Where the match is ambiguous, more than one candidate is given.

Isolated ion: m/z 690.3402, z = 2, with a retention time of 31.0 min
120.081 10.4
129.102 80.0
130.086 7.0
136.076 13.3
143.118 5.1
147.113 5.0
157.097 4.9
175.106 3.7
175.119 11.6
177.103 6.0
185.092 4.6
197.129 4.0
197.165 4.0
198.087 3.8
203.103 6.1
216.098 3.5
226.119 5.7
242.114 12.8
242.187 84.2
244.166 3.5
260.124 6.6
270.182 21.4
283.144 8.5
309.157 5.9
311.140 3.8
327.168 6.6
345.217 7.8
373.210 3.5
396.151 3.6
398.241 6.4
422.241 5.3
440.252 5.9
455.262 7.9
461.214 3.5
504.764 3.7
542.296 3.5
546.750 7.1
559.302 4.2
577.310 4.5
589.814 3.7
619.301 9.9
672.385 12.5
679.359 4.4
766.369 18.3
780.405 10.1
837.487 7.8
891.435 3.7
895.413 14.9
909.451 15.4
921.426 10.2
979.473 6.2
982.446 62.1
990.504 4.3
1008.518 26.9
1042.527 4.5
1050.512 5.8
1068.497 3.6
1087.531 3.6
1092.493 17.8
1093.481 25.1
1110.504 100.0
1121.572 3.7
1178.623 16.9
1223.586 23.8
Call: [+57.0215]-VLQSEFC[+57.0215]NAVR - fair
Peak labels: 120.081 = immonium F, 129.102 = a1, 157.097 = b1, 175.119 = y1, 198.087 = int. QS-18, 216.098 = int. QS, 242.187 = a2, 270.182 = b2, 398.241 = b3, 546.750 = y9-18(2+), 619.301 = y5, 766.369 = y6, 895.413 = y7, 982.446 = y8, 1092.493 = y9-18, 1093.481 = y9-17, 1110.504 = y9, 1223.586 = y10

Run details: Material from Homo sapiens was analysed. The sample: strain: HEK-293T; material: cells; genotype: Flag-CDK4 overexpression; treatment: anti-Flag immunoprecipitation; time: 48 h after transfection; extract: Flag M2-agarose pull-down, SDS-PAGE. The proteins underwent trypsin digestion. For these measurements the instrument was Orbitrap Fusion Lumos and fragmentation was done by HCD.